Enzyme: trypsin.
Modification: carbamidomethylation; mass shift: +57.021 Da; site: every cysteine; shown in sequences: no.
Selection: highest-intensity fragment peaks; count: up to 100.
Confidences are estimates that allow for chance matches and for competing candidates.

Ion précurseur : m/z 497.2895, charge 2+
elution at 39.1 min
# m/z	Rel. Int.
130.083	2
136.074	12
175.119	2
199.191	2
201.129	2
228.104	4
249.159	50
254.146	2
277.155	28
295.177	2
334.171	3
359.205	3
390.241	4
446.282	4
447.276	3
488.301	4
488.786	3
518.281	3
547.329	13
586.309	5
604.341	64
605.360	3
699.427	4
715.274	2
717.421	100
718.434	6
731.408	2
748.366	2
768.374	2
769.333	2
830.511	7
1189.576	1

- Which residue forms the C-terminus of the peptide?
  Arginine [R].

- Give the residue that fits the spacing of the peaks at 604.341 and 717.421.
  gap=113.080; residue=leucine or isoleucine (L/I); residue mass=113.084

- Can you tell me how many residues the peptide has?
  9 residues.

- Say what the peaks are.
  175.119 is y1, 446.282 is y4, 547.329 is y5, 604.341 is y6, 717.421 is y7, 359.205 is y7++, 830.511 is y8, 277.155 is b2, 390.241 is b3, 447.276 is b4, 699.427 is y7-H2O, 249.159 is a2, 488.301 is precursor-H2O++, 488.786 is precursor-NH3++, 136.074 is imm Y, 718.434 is y7 iso1

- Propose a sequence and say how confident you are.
  YLLGTSLAR
Reliability: fairly confident, 90%
Also possible: LYLLNTTR (doubtful, 5%)
The evidence is split between these peptides.

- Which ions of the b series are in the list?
  b2, b3 and b4.